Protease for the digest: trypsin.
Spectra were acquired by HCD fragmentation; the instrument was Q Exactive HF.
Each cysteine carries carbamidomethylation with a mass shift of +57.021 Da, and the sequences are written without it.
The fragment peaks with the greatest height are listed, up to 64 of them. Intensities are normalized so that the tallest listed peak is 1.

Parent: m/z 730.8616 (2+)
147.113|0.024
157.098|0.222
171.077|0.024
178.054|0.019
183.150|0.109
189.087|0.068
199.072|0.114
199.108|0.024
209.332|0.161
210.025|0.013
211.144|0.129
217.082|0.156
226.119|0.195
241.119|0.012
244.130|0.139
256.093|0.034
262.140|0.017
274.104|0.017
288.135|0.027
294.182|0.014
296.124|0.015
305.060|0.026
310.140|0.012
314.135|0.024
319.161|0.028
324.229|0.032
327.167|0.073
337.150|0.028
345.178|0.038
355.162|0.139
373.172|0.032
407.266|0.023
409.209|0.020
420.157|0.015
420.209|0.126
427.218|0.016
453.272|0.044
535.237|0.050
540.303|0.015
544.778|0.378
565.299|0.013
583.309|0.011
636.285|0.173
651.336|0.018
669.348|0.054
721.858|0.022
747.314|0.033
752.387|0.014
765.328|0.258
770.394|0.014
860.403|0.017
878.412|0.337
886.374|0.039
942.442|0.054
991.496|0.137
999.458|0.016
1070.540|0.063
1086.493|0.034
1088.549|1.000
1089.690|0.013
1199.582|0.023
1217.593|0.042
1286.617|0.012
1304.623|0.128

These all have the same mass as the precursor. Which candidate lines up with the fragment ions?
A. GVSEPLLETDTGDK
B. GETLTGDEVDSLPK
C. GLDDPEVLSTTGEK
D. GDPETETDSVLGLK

Candidate A. A count of matched b and y ions gives 18 for A, 1 for B, 1 for C and 1 for D.

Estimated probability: 0.99
Interpreted peaks: 147.113 is y1; 157.098 is b2; 183.150 is PL-CO internal; 189.087 is SE-CO internal; 199.072 is SE-H2O internal; 211.144 is PL internal; 217.082 is SE internal; 226.119 is b3-H2O; 244.130 is b3; 256.093 is DTG-H2O internal; 262.140 is y2; 274.104 is DTG internal; 296.124 is SEP-H2O internal; 314.135 is SEP internal; 319.161 is y3; 324.229 is PLL internal; 345.178 is a4; 355.162 is b4-H2O; 373.172 is b4; 420.209 is y4; 427.218 is SEPL internal; 453.272 is EPLL internal; 535.237 is y5; 544.778 is y10²⁺; 565.299 is b6-H2O; 583.309 is b6; 636.285 is y6; 669.348 is PLLETD internal; 721.858 is precursor-H2O²⁺; 747.314 is y7-H2O; 765.328 is y7; 860.403 is y8-H2O; 878.412 is y8; 991.496 is y9; 1070.540 is y10-H2O; 1088.549 is y10; 1199.582 is b12; 1217.593 is y11; 1286.617 is y12-H2O; 1304.623 is y12